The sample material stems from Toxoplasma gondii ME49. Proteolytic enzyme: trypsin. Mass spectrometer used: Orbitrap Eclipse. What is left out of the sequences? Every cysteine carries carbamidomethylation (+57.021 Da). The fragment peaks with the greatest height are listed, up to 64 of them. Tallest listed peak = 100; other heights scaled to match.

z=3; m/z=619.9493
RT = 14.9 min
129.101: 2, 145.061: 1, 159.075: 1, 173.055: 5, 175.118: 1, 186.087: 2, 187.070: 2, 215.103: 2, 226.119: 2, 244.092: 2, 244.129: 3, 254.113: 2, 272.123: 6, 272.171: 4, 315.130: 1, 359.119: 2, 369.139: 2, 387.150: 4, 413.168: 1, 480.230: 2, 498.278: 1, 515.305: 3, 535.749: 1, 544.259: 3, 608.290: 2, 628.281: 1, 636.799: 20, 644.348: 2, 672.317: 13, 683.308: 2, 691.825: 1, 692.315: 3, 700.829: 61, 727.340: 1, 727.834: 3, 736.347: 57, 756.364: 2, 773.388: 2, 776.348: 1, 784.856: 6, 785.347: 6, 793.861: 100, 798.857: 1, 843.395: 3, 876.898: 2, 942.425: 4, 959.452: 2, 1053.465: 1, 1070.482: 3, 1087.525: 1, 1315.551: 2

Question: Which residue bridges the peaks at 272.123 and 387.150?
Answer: The gap amounts to 115.027; the matching residue is aspartate (D) at residue mass 115.027.

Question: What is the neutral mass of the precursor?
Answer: It comes to 1856.826 Da, via (m/z − 1.00728) × 3.

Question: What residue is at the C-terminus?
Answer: R (arginine).

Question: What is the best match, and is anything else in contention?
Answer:
1. DGVDAGAGQQGEEESRPR | 0.99

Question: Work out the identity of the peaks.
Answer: 145.061 (a2); 159.075 (int DA-CO); 173.055 (b2); 175.118 (y1); 186.087 (int GQ); 187.070 (int DA); 215.103 (int VD); 244.092 (int DAG); 244.129 (a3); 254.113 (b3-H2O); 272.123 (b3); 272.171 (y2); 315.130 (int QGE); 369.139 (b4-H2O); 387.150 (b4); 480.230 (y8 2+); 498.278 (y4-NH3); 515.305 (y4); 535.749 (y9-NH3 2+); 544.259 (y9 2+); 608.290 (y10 2+); 628.281 (y11-NH3 2+); 636.799 (y11 2+); 644.348 (y5); 672.317 (y12 2+); 691.825 (y13-H2O 2+); 692.315 (y13-NH3 2+); 700.829 (y13 2+); 727.340 (y14-H2O 2+); 727.834 (y14-NH3 2+); 736.347 (y14 2+); 756.364 (y6-NH3); 773.388 (y6); 784.856 (y15-H2O 2+); 785.347 (y15-NH3 2+); 793.861 (y15 2+); 843.395 (y16 2+); 942.425 (y8-NH3); 959.452 (y8); 1070.482 (y9-NH3)

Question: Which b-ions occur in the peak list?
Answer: b2, b3 and b4.

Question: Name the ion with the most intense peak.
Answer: For m/z 793.861, the assignment is y15 2+: the last 15 residues (DAGAGQQGEEESRPR), charge 2+.